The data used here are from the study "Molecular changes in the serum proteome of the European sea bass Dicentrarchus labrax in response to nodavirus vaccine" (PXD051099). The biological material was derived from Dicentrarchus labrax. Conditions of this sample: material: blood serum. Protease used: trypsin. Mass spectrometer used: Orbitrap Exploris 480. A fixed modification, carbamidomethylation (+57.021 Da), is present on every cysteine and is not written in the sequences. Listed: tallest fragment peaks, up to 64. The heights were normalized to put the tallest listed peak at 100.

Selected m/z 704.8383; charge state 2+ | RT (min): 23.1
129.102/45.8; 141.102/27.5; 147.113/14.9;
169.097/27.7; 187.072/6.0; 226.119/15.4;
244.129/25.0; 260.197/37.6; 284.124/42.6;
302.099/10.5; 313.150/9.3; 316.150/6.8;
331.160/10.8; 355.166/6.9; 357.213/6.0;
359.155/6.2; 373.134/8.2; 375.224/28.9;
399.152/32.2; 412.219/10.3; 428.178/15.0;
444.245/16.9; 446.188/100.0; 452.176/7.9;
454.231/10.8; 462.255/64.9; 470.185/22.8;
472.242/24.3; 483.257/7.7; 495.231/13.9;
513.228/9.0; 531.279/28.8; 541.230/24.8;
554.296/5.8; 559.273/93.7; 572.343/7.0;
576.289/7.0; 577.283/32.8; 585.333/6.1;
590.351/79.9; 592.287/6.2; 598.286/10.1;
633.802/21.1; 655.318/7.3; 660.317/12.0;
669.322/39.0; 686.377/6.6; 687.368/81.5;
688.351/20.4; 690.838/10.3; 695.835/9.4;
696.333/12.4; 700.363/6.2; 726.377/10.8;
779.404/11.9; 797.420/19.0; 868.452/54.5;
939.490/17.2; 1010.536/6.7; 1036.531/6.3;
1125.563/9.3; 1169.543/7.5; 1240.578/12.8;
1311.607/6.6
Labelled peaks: y1 at 147.113, y6 at 585.333, y7 at 700.363, y8 at 797.420, y12 at 1125.563, b2 at 187.072, b3 at 284.124, b4 at 355.166, y1-H2O at 129.102, y2-NH3 at 244.129, y8-H2O at 779.404, y10-H2O^2+ at 454.231, p-H2O^2+ at 695.835, p-NH3^2+ at 696.333
Assignment: GEPAEAGPDGLPGNK - probable, 85%
Molecular formula: C59H93N17O23
Monoisotopic mass: 1407.6630 Da
Share of listed intensity explained: 17%
Cleavages seen: 7 of 14
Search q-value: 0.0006
Source protein: Fibrillar collagen NC1 domain-containing protein (si:dkey-61l1.4, A0A8P4GAW2)
Position in protein: 1286-1300
Species: Dicentrarchus labrax
Order not fixed by the main ion series: G1-E2, E5-G7, G10-N14